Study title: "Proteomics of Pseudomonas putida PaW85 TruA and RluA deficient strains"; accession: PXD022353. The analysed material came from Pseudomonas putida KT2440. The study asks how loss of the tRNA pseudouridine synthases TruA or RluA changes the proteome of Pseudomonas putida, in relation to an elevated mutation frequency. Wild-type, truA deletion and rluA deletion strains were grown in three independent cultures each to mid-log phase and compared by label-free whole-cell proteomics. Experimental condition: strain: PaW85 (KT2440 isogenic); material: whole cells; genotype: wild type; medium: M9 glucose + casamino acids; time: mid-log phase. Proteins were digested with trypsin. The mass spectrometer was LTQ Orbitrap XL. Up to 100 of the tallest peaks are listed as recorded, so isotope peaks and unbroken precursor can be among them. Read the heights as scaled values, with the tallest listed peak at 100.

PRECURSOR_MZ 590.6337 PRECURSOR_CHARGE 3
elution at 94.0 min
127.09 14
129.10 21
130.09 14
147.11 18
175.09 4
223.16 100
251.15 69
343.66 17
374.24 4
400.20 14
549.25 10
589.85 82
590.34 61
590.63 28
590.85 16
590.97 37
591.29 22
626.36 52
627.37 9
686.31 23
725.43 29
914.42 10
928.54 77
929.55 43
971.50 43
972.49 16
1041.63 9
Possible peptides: {"LRGEVAVMDIHDETGK": "90%"}
Modifications: none
Formula: C74H124N22O26S
Theoretical neutral mass: 1768.8778 Da
Backbone bonds with an ion: 7 of 15
Source protein: DNA-directed RNA polymerase subunit beta (rpoB, Q88QP2)
Position in protein: 250-265
Neutral mass: 1768.879 Da
Order not shown by the fragments: L1-A6, D12-G15
Interpreted peaks: b2-NH3(2+) (127.09), y1-H2O (129.10), y1-NH3 (130.09), y1 (147.11), IH-CO internal (223.16), IH internal (251.15), y6(2+) (343.66), y7(2+) (400.20), y5 (549.25), precursor(3+) (590.63), precursor(3+) 13C (590.97), b6 (626.36), b6 13C (627.37), y6 (686.31), b7 (725.43), y8 (914.42), b9 (971.50)